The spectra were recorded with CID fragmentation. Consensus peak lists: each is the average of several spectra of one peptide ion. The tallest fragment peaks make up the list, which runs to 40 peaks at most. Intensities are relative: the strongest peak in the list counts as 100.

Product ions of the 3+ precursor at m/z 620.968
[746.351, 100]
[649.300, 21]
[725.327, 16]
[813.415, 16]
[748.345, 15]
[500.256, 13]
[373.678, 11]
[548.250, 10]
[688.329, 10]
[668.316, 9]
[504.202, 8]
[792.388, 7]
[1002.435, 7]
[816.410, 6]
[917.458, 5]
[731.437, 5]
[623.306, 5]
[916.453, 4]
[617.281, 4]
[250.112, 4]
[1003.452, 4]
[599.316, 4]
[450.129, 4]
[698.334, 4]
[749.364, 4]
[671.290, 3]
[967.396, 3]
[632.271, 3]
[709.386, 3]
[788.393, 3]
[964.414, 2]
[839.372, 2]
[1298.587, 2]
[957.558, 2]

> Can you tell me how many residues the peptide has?
A total of 16 residues.

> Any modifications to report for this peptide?
No modification to report.

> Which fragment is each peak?
250.112 = a2, 373.678 = y6^2, 504.202 = b4, 548.250 = y4, 617.281 = b5, 632.271 = y5-NH3, 649.300 = y5, 668.316 = internal PELAQE, 671.290 = b6-NH3, 688.329 = b6, 746.351 = y6, 792.388 = y14^2, 916.453 = y8, 917.458 = y8 13C, 1002.435 = b9, 1003.452 = b9 13C

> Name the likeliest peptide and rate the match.
NYPELAQEGLPTMNQR (99%)

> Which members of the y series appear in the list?
y4, y5, y6, y8 and y14.

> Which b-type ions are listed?
b4, b5, b6 and b9.